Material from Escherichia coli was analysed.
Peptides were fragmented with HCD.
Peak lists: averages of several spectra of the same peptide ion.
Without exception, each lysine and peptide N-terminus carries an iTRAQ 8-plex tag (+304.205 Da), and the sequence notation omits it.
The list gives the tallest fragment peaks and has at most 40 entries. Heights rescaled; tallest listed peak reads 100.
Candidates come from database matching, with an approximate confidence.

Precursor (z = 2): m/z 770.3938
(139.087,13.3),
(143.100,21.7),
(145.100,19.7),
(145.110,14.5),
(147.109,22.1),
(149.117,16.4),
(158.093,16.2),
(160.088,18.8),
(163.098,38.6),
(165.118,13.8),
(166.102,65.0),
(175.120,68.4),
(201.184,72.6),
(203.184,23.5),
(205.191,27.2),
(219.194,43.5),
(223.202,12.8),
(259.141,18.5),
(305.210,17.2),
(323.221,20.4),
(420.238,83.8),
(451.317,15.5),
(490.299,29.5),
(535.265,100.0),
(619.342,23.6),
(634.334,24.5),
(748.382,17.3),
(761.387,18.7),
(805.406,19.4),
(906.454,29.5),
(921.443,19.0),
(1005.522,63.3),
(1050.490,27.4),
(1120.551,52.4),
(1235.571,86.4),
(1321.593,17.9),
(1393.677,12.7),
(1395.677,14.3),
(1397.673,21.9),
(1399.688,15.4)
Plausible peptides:
1) DDVTGEELTTR (very high, 99%)
PTMs: only the fixed ones
Elemental formula: C56[13C]7H106N17[15N]O26
Calculated monoisotopic mass: 1538.7731 Da
Matched intensity: 50%
Cleavages seen: 8 of 10
Protein: Adenylate kinase (adk, P69441)
Organism: Escherichia coli
Order not fixed by the main ion series: L8-T10
Annotation:
158.09: y1-NH3
175.12: y1
259.14: y2-NH3
305.21: intact tag
420.24: b1
490.30: y4
535.27: b2
619.34: y5
634.33: b3
748.38: y6
761.39: precursor-H2O^2+
805.41: y7
906.45: y8
921.44: b6
1005.52: y9
1050.49: b7
1120.55: y10